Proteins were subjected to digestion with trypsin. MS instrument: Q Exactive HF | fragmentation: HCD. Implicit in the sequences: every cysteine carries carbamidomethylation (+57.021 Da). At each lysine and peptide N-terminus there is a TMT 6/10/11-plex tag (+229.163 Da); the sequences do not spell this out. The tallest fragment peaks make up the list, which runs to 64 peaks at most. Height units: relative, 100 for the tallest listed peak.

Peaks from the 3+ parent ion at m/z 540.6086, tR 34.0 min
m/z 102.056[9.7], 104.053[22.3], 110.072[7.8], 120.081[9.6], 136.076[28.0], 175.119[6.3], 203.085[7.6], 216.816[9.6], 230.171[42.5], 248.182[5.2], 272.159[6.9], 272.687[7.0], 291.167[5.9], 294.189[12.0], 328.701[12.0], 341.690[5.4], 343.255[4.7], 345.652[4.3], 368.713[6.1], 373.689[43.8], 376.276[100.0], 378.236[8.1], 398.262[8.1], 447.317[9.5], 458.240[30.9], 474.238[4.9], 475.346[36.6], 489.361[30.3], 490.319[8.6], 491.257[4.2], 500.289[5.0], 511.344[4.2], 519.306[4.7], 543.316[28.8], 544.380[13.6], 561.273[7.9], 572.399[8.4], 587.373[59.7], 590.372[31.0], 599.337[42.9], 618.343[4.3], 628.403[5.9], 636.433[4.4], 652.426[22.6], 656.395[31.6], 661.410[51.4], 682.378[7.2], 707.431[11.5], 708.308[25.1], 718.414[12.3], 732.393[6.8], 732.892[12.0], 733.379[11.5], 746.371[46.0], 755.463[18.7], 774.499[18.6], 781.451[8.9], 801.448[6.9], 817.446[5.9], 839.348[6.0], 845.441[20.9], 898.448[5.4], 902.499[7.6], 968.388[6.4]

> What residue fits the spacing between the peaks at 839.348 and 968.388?
Observed 129.040, residue mass 129.043, matched to glutamate (E).

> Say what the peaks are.
y1 (376.28); y2 (489.36); y3 (652.43); b2 (474.24); b3 (561.27); b4 (708.31); b5 (839.35); b6 (968.39); Imm-E (102.06); Imm-M (104.05); Imm-Y (136.08); intact tag (230.17)

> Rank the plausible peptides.
EDSM(ox)MEYLK (fairly high)

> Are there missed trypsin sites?
Count: 0.

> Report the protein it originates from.
Radixin (Rdx, Q5PQK5), residues 226 to 234.